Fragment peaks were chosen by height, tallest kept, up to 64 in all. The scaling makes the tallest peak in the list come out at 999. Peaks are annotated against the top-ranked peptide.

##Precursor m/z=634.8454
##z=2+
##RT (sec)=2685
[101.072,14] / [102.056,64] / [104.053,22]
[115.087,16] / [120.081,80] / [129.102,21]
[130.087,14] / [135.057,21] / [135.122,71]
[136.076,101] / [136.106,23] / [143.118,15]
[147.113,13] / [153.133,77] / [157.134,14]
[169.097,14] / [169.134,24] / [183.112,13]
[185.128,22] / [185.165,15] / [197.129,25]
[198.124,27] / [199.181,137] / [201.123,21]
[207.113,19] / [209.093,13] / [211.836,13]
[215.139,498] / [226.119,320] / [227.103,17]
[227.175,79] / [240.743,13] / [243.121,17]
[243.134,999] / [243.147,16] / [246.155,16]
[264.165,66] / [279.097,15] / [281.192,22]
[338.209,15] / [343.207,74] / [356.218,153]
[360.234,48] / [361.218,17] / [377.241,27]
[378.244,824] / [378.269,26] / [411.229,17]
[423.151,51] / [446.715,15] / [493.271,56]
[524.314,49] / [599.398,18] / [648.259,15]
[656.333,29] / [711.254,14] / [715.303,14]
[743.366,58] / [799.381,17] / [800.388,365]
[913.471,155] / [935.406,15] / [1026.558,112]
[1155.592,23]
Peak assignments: 153.133 y1, 281.192 y2, 378.244 y3, 493.271 y4, 656.333 y5, 743.366 y6, 800.388 y7, 913.471 y8, 1026.558 y9, 1155.592 y10, 243.134 b2, 356.218 b3, 135.122 y1-H2O, 136.106 y1-NH3, 264.165 y2-NH3, 360.234 y3-H2O, 361.218 y3-NH3, 338.209 b3-H2O, 215.139 a2, 198.124 internal PQ-CO, 199.181 internal LL-CO, 226.119 internal PQ, 227.175 internal LL, 279.097 internal YD, 423.151 internal GSYD, 101.072 imm(Q), 102.056 imm(E), 136.076 imm(Y)
Ranked matches:
- IELLGSYDPQK[Label:13C(6)]	0.99
Molecular formula: C51[13C]6H91N13O19; Backbone bonds with an ion: 10 of 10; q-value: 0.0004; Source protein: Low molecular weight phosphotyrosine protein phosphatase (Acp1, Q9D358); Residues: 114-124; Species: Mus musculus

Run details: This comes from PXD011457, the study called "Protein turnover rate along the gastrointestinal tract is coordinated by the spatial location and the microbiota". The sample under study is from Mus musculus. Sample details: treatment: germ-free. Enzyme: trypsin. Ion dissociation was performed by HCD.